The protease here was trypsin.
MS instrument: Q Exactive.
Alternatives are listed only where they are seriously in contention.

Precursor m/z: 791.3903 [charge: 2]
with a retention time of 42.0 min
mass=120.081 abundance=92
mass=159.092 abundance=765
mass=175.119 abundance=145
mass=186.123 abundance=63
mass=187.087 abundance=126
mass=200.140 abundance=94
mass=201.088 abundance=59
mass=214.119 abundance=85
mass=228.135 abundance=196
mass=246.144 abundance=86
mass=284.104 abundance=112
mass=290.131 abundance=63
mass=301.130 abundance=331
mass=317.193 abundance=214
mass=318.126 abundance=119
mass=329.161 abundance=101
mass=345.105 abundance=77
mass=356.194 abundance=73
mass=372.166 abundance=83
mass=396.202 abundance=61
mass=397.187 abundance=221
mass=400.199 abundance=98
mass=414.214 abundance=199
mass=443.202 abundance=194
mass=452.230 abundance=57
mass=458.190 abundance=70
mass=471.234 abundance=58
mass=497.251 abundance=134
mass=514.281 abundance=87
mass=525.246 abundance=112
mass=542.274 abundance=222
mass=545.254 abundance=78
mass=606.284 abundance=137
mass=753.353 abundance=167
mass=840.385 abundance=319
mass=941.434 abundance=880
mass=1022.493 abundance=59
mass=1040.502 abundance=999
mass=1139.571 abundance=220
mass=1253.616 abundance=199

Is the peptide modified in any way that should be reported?
Modifications to report: none.

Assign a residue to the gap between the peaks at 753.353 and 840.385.
Difference 87.032, in line with serine (S) (residue mass 87.032).

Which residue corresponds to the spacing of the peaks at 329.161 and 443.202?
Difference 114.041, in line with asparagine (N) (residue mass 114.043).

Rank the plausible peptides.
AAWNVVTSFSSDAAR, 99%

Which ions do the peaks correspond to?
- 175.119: y1
- 317.193: y3
- 606.284: y6
- 753.353: y7
- 840.385: y8
- 941.434: y9
- 1040.502: y10
- 1139.571: y11
- 1253.616: y12
- 329.161: b3
- 443.202: b4
- 542.274: b5
- 414.214: y4-18
- 1022.493: y10-18
- 525.246: b5-17
- 514.281: a5
- 186.123: internal NV-28
- 214.119: internal NV
- 301.130: internal WN
- 372.166: internal AWN
- 400.199: internal WNV
- 471.234: internal AWNV
- 120.081: imm. F
- 159.092: imm. W

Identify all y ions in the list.
y1, y3, y6, y7, y8, y9, y10, y11 and y12.

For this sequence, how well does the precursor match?
Calculated m/z 791.3864 implies an error of +4.9 ppm.

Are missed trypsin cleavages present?
It has none.